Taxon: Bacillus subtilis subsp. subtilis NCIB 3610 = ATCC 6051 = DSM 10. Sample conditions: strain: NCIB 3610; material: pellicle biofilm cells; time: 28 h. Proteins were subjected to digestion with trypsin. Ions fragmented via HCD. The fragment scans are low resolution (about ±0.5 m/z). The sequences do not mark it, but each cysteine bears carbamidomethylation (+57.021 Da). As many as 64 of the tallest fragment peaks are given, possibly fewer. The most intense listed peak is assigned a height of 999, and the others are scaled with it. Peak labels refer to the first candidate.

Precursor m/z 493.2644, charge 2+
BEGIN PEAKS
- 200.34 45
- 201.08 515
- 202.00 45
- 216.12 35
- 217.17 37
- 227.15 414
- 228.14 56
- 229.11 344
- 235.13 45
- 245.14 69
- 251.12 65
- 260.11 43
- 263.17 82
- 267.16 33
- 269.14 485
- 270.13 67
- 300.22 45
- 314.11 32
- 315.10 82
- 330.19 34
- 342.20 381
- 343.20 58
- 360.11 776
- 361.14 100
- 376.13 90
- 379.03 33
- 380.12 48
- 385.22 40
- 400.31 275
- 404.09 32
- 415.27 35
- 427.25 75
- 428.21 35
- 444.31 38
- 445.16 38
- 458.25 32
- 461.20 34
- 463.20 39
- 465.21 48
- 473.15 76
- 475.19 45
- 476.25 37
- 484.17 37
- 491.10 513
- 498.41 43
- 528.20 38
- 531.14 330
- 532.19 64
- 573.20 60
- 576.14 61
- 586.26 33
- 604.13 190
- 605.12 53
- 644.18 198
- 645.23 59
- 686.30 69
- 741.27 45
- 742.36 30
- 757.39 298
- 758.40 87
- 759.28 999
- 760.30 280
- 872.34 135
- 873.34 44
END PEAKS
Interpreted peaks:
269.14 y2 +IH
400.31 y3 +M
531.14 y4 +M
644.18 y5 +I
759.28 y6 +D
872.34 y7 +I
227.15 b2 +LI
342.20 b3 +D
586.26 b5 +IM
251.12 y2-H2O
741.27 y6-H2O
314.11 a3
427.25 a4
532.19 y4 isotope
645.23 y5 isotope
760.30 y6 isotope
873.34 y7 isotope
Best match: LIDIMMIH
Estimated confidence: 99%
Calculated monoisotopic mass: 984.5136 Da
Precursor mass error: +0.6 ppm
Intensity explained: 46%
Bond coverage: 6 of 7
From protein: Uncharacterized lipoprotein YdeJ (ydeJ, P96667)
Protein positions: 212-219
Taxon: Bacillus subtilis
Residues the ladder does not order: I7-H8